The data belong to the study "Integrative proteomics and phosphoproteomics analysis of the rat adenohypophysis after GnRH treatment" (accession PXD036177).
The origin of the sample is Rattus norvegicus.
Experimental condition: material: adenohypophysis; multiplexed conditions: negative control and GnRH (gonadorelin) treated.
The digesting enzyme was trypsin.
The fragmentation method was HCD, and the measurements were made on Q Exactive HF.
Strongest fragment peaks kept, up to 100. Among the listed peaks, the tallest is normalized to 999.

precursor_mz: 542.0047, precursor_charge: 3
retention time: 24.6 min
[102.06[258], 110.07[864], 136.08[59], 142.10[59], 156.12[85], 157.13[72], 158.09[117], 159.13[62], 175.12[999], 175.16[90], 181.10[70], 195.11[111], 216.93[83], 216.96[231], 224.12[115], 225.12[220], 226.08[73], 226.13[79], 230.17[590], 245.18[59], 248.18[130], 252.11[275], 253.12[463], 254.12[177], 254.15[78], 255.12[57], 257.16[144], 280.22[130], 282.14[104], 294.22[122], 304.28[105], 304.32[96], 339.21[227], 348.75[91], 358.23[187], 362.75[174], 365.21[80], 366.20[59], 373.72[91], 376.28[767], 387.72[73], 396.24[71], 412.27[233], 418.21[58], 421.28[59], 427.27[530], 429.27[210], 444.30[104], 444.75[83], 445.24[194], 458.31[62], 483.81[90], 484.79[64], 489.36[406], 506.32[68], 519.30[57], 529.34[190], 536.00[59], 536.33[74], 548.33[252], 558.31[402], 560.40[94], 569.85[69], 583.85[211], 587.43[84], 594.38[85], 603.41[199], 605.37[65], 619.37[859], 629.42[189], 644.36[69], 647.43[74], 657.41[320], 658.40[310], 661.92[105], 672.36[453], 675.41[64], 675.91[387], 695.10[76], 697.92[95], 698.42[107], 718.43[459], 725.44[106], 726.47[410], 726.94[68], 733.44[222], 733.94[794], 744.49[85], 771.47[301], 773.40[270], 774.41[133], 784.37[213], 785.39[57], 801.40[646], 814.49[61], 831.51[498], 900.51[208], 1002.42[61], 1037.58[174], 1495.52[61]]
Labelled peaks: 102.06 E immonium, 110.07 H immonium, 158.09 y1-NH3, 175.12 y1, 230.17 whole tag, 257.16 y2-NH3, 294.22 b1^2, 362.75 b2^2, 427.27 b3^2, 458.31 y4, 483.81 b4^2, 519.30 y9^2, 529.34 y5, 536.00 p-H2O^3, 536.33 p-NH3^3, 548.33 b5^2, 583.85 b6^2, 587.43 b1, 619.37 b7^2, 675.91 b8^2, 725.44 b9^2, 771.47 y7, 900.51 y8, 1037.58 y9
Leading candidate: (+229.16)-K(+229.16)HEIEAAIVR (prob. 99%)
Elemental formula: C67[13C]8H128N18[15N]2O19
Theoretical neutral mass: 1622.9874 Da
Intensity explained: 35%
Neutral mass: 1622.992 Da